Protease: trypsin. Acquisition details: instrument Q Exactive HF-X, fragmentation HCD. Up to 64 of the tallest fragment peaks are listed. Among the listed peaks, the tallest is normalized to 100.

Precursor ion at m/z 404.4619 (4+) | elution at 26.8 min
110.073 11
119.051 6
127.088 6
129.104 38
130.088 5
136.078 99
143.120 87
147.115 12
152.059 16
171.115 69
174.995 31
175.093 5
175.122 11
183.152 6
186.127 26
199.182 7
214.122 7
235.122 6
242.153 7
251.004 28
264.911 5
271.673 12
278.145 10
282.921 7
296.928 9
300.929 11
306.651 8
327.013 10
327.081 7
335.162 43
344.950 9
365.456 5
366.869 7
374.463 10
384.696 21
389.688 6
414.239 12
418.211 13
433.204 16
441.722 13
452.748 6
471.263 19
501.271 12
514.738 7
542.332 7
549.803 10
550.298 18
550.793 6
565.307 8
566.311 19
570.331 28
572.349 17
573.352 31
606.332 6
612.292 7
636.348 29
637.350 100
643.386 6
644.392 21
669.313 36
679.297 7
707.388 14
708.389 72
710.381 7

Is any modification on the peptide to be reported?
No, there is none to report.

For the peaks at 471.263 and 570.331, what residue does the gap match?
Taking the difference yields 99.068, in agreement with valine (V), residue mass 99.068.

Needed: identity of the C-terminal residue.
Arginine (R).

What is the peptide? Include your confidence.
GVKGEVYNVGGHNER
Reliability: almost certain, 99%

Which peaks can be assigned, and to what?
- 175.122: y1 +R
- 418.211: y3 +NE
- 278.145: y4 2+ +H
- 612.292: y5 +G
- 306.651: y5 2+
- 669.313: y6 +G
- 335.162: y6 2+
- 384.696: y7 2+ +V
- 441.722: y8 2+ +N
- 471.263: b5
- 570.331: b6 +V
- 433.204: y8-NH3 2+
- 514.738: y9-NH3 2+
- 129.104: a2
- 214.122: int VGG
- 414.239: int VKGE
- 110.073: imm(H)
- 136.078: imm(Y)
Probable co-eluting peptide: VAASM(ox)ALK/2 at m/z 403.73, with y1 147.115, b2 171.115, b3 242.153, y5 565.307, y6 636.348, y7 707.388